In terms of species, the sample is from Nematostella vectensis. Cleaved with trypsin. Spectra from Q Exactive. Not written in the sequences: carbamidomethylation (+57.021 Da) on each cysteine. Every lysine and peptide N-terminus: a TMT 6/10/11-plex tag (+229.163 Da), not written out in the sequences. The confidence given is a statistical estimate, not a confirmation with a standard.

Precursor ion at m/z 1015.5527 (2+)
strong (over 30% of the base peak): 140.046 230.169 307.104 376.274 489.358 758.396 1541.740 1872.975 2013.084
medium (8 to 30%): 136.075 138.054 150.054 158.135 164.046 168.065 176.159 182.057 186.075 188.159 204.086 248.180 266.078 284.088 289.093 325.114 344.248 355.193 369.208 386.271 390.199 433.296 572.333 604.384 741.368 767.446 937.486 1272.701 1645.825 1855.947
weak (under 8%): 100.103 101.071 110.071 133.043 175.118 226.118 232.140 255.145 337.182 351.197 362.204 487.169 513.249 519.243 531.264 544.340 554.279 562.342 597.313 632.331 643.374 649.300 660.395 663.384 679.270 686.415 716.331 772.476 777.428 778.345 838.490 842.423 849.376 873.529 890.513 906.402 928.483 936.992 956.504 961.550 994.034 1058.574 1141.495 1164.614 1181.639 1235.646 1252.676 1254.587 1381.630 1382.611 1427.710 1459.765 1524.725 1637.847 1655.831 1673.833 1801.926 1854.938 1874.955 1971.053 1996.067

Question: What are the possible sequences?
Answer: RGEADTLGYAYDLK, probability 99%

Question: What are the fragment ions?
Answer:
| m/z | ion |
|---|---|
| 136.075 | Imm-Y |
| 230.169 | whole tag |
| 376.274 | y1 |
| 386.271 | b1 |
| 489.358 | y2 |
| 544.340 | a3 |
| 572.333 | b3 |
| 604.384 | y3 |
| 632.331 | b10(2+) |
| 643.374 | b4 |
| 741.368 | b5-NH3 |
| 758.396 | b5 |
| 767.446 | y4 |
| 838.490 | y5 |
| 842.423 | b6-NH3 |
| 1058.574 | y7 |
| 1272.701 | y9 |
| 1524.725 | b12-NH3 |
| 1541.740 | b12 |

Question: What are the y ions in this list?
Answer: y1, y2, y3, y4, y5, y7 and y9.